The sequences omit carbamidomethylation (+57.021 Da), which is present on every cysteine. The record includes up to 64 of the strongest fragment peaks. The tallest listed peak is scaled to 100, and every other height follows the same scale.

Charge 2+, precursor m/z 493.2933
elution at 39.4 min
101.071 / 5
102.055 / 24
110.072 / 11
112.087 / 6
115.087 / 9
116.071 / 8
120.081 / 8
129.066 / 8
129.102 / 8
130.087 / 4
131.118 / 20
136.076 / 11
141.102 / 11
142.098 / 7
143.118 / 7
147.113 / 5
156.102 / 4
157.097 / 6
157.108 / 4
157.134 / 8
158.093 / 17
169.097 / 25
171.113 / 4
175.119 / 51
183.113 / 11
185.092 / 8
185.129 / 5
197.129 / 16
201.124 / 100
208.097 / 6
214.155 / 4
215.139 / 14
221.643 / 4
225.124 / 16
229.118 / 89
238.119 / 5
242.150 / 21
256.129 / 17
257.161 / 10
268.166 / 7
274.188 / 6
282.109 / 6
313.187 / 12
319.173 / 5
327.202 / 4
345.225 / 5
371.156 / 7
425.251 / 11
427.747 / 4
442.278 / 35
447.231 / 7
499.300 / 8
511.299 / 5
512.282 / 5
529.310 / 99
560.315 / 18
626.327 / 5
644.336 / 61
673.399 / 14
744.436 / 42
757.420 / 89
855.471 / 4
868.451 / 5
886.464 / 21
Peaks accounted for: 175.12 = y1; 319.17 = y3; 447.23 = y4; 560.32 = y5; 673.40 = y6; 744.44 = y7; 242.15 = b2; 313.19 = b3; 157.11 = y1-H2O; 158.09 = y1-NH3; 855.47 = y8-NH3; 427.75 = y8-H2O^2; 225.12 = b2-NH3; 214.16 = a2; 101.07 = Q immonium; 112.09 = R-NH3 immonium
Best candidate: LQAILQSGR
Probability: 0.99
Could also be: nothing close
Modified residues: none
Molecular formula: C42H76N14O13
Share of listed intensity explained: 21%
Cleavages seen: 6 of 8
Residues whose order the peaks leave open: L1-Q2, S7-G8
Apparently also in the isolation window: VEIDSPAVR, charge 2, m/z 493.27; its peaks: 229.12 = b2; 274.19 = y2; 345.23 = y3; 442.28 = y4; 529.31 = y5; 644.34 = y6; 757.42 = y7; 886.46 = y8

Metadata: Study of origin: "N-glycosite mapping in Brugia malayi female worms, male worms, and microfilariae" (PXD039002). organism=Brugia malayi. The sample: material: microfilariae; time: microfilariae; treatment: PNGase F deglycosylation in 18O water; extract: total tryptic peptides (no enrichment). The protease here was trypsin. Fragmentation: HCD; instrument: Q Exactive.